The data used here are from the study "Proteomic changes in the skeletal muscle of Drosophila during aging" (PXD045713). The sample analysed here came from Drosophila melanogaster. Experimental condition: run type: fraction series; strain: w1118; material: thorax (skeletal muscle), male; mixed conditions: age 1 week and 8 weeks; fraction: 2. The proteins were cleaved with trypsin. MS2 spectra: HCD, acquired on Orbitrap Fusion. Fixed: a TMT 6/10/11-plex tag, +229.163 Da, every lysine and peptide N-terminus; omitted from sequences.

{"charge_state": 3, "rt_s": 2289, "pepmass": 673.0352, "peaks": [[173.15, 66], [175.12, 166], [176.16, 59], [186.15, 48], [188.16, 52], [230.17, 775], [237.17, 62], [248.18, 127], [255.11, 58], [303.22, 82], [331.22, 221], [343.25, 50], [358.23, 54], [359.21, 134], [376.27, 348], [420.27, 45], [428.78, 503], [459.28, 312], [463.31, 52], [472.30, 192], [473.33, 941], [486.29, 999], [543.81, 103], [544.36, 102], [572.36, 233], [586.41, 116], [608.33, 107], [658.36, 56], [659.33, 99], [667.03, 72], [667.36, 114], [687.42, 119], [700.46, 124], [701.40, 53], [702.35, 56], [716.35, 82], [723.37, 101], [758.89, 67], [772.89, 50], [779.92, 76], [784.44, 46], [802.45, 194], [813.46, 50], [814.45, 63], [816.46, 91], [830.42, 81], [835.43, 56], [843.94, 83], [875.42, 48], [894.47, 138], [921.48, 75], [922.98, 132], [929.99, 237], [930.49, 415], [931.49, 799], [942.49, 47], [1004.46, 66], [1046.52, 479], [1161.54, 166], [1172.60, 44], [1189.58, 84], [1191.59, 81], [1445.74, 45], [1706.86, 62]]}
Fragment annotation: 486.29 is y6^2 | 473.33 is y2 | 931.49 is b6 | 230.17 is cleaved tag | 428.78 is y5^2 | 1046.52 is b7 | 376.27 is y1 | 459.28 is b2 | 572.36 is b3 | 331.22 is b1 | 802.45 is b5 | 1161.54 is b8 | 700.46 is y4 | 586.41 is y3 | 667.36 is precursor-17^3 | 608.33 is y8^2 | 543.81 is y7^2 | 544.36 is a3 | 723.37 is y10^2 | 659.33 is b9^2 | 843.94 is y12^2 | 303.22 is a1 | 716.35 is b10^2 | 779.92 is y11^2 | 667.03 is precursor-18^3 | 237.17 is y2^2 | 835.43 is y12-17^2 | 772.89 is b11^2 | 784.44 is b5-18 | 1445.74 is y10 | 420.27 is y5-17^2
Proposed sequence: TQITEEDDRNLPK (firm, 99%)
Mods: only the fixed ones | Chemical formula: C80[13C]8H147N21[15N]2O30 | Monoisotopic mass: 2016.0893 Da | Intensity explained: 71% | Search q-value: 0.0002